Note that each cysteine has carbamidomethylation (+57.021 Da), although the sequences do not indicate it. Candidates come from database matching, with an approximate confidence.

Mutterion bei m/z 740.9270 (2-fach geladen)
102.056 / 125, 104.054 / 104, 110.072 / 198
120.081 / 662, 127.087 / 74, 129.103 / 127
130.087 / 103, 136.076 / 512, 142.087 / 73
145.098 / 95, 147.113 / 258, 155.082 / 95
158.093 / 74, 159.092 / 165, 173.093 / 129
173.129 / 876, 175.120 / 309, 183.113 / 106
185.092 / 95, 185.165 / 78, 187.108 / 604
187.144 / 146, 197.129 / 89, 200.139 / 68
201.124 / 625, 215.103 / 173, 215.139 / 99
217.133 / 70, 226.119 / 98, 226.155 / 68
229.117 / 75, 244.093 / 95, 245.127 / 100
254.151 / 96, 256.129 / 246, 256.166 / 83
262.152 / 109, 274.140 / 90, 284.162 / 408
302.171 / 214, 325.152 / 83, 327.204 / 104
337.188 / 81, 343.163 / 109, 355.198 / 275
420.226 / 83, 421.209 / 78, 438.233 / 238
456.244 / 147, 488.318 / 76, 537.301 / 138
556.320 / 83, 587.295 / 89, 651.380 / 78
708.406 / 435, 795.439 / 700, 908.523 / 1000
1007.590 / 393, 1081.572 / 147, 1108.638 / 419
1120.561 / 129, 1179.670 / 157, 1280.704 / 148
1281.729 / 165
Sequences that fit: {"SLTATVLSGYLLSR": "99%"}
Theoretical neutral mass: 1479.8297 Da; Mass error: +6.6 ppm; Intensity explained: 61%; Cleavages seen: 11 of 13; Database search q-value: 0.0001; Neutral mass: 1479.839 Da; Stretches of unproven order: S1-L2
Explained peaks: 175.120: y1, 262.152: y2, 488.318: y4, 651.380: y5, 708.406: y6, 795.439: y7, 908.523: y8, 1007.590: y9, 1108.638: y10, 1179.670: y11, 201.124: b2, 302.171: b3, 158.093: y1-NH3, 245.127: y2-NH3, 183.113: b2-H2O, 284.162: b3-H2O, 355.198: b4-H2O, 456.244: b5-H2O, 173.129: a2, 145.098: int TA-CO, 155.082: int TA-H2O, 173.093: int TA, 187.144: int LT-CO, 197.129: int LT-H2O, 215.139: int LT, 256.129: int TAT-H2O, 274.140: int TAT, 421.209: int LSGY, 136.076: imm(Y)

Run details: The digestion used trypsin. Fragmentation by HCD.